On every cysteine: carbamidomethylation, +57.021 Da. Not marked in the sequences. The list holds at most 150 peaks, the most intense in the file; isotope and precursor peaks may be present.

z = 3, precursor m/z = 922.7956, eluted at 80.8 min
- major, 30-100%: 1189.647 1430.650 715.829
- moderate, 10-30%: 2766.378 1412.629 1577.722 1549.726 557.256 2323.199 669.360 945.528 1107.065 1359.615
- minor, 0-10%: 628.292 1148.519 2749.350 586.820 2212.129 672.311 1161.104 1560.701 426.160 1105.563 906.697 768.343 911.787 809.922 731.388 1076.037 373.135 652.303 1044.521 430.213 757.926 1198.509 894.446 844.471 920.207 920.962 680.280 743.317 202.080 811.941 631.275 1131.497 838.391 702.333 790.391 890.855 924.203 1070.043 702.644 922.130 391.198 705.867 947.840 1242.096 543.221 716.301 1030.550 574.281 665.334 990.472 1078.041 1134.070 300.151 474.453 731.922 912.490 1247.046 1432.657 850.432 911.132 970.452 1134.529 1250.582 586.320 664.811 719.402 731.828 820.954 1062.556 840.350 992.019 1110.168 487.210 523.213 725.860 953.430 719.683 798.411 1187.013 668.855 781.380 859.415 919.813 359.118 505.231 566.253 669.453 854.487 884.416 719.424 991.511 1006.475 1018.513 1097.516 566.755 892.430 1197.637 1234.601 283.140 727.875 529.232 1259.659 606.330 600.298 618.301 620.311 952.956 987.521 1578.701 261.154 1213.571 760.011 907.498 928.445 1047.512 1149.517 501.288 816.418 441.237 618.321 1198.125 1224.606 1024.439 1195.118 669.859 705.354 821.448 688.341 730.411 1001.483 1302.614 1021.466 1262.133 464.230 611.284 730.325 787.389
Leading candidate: ENEALADKYNPGGAFPFTLLLDADGK
Confidence in the match: 99%
Error: +3.7 ppm
Bond coverage: 17 of 25
Protein: Thioredoxin-like (SAMN05444388_1257, A0A1M5W811)
Protein's organism: Flavobacterium johnsoniae
Measured neutral mass: 2765.365 Da
Order not shown by the fragments: E1-N2, K8-N10, P11-G12, P16-F17, D22-A23, D24-K26
Matched peaks:
ion	m/z
y11	1189.647
b14	1430.650
b14²⁺	715.829
b14-H2O	1412.629
b15	1577.722
a15	1549.726
b5	557.256
y22	2323.199
y9	945.528
b13	1359.615
b6	628.292
b10	1148.519
y11-NH3²⁺	586.820
b15-NH3	1560.701
b4-H2O	426.160
y21²⁺	1105.563
y16²⁺	809.922
y7	731.388
b3	373.135
y8	844.471
b7	743.317
b10-NH3	1131.497
y20²⁺	1070.043
y11-H2O²⁺	586.320
y5-H2O	487.210
b18-NH3²⁺	953.430
y12²⁺	668.855
int DADG	359.118
y5	505.231
b10-NH3²⁺	566.253
b10-NH3²⁺ isotope	566.755
y23²⁺	1197.637
int PGGA	283.140
y6-H2O	600.298
y6	618.301
b18-H2O²⁺	952.956
b10 isotope	1149.517
b23²⁺	1224.606
b12	1302.614
y24²⁺	1262.133

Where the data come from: The material is from Flavobacterium johnsoniae. The study asks what the TamA-like lipoprotein TamL does in the Bacteroidota Flavobacterium johnsoniae, using an IPTG-controlled TamL depletion strain. Cells were grown with IPTG (TamL expressed) or without it (TamL depleted), and outer membrane fractions and outer membrane vesicles were compared by label-free proteomics, with lipidomics and pull-downs as further analyses. Protease used: trypsin. These spectra were measured on timsTOF Pro.